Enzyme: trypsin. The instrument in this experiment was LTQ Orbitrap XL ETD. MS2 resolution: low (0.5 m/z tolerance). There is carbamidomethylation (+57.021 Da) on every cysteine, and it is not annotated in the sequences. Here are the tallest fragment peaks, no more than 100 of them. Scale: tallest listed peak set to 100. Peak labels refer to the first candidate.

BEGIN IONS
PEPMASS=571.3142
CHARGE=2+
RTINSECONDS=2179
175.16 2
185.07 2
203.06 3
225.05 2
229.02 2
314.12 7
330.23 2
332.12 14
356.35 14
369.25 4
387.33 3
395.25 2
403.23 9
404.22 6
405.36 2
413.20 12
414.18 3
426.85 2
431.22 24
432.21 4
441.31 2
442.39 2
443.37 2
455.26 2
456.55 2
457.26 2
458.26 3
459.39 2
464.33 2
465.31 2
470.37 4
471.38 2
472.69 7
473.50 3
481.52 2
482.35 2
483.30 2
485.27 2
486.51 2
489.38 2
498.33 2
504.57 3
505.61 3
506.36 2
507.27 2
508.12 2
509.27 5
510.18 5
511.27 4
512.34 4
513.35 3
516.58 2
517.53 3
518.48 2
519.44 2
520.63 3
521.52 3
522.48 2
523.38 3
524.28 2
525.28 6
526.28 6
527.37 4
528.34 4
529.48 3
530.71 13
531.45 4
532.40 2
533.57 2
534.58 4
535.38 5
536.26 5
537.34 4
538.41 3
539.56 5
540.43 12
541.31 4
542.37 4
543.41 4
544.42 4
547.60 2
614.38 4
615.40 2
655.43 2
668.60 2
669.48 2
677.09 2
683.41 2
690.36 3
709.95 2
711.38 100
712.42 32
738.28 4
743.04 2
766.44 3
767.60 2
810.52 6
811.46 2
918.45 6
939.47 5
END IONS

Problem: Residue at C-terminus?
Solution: It is arginine (R).

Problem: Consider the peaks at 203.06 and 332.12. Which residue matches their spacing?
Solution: Delta = 129.06; match: glutamate (E) (residue mass 129.04).

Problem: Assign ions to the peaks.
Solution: 404.22 (y3); 614.38 (y5); 711.38 (y6); 356.35 (y6^2); 810.52 (y7); 203.06 (b2); 332.12 (b3); 431.22 (b4); 528.34 (b5); 185.07 (b2-18); 314.12 (b3-18); 413.20 (b4-18); 403.23 (a4); 405.36 (y3 isotope); 414.18 (b4-18 isotope); 432.21 (b4 isotope); 615.40 (y5 isotope); 712.42 (y6 isotope)

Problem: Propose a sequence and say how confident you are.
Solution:
1. TTEVPPITQR | 0.99

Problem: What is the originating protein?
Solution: RNA-binding protein (TCDM_00524, V5BSB1), residues 206 to 215.

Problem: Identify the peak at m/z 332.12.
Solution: At m/z 332.12: b3, corresponding to the first 3 residues (TTE), charge 1+.